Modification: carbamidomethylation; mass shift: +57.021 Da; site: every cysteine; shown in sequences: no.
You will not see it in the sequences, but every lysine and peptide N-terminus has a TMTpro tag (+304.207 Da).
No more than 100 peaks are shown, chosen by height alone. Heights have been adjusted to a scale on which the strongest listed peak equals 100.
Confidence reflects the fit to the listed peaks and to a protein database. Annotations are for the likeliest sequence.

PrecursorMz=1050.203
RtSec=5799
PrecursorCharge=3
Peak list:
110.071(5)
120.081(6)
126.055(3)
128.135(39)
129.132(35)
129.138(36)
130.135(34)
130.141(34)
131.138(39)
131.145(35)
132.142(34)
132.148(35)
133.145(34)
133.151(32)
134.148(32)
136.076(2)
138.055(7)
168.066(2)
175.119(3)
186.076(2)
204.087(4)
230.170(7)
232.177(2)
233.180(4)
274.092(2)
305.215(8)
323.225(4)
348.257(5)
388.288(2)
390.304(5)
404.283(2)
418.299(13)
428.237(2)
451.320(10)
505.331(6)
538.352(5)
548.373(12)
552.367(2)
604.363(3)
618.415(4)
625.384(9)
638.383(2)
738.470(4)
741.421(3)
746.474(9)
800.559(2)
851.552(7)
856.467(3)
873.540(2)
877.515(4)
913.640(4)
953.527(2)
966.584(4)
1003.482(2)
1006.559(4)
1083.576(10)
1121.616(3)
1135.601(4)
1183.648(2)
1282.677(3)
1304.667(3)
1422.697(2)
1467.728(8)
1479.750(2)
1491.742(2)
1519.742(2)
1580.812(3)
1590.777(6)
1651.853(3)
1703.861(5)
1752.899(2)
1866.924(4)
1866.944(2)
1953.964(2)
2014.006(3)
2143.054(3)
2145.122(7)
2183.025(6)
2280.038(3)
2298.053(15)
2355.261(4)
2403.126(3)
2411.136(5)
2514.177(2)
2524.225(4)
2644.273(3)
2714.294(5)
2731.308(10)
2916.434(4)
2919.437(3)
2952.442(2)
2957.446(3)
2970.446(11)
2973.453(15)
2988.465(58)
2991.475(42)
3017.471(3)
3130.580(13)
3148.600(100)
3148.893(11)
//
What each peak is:
451.320 → y1 +K
538.352 → y2 +S
625.384 → y3 +S
738.470 → y4 +L
851.552 → y5 +L
966.584 → y6 +D
1304.667 → y9 +SND(na)
1467.728 → y10 +Y
1580.812 → y11 +I
1651.853 → y12 +A
1752.899 → y13 +T
1866.944 → y14 +N
2014.006 → y15 +F
2143.054 → y16 +E
2403.126 → y18 +ME
2644.273 → y20 +LQ
2731.308 → y21 +S
418.299 → b1 +I
505.331 → b2 +S
618.415 → b3 +L
746.474 → b4 +Q
877.515 → b5 +M
1006.559 → b6 +E
1135.601 → b7 +E
1282.677 → b8 +F
2183.025 → b16
2298.053 → b17 +D
2411.136 → b18 +L
2524.225 → b19 +L
2514.177 → y19-NH3
2714.294 → y21-NH3
1479.750 → b10-H2O
2280.038 → b17-H2O
390.304 → a1
3148.600 → parent
120.081 → F immonium
136.076 → Y immonium
305.215 → intact tag
128.135 → reporter
129.132 → reporter
129.138 → reporter
130.135 → reporter
130.141 → reporter
131.138 → reporter
131.145 → reporter
132.142 → reporter
132.148 → reporter
133.145 → reporter
133.151 → reporter
134.148 → reporter
Possible peptides:
#1 ISLQMEEFNTAIYSNDDLLSSK, carrying a sodium ion in place of a proton (+21.982 Da) at an undetermined site, probable

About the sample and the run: Taxonomy: Rattus norvegicus. Digestion was done with trypsin. The mass spectrometer was Q Exactive HF.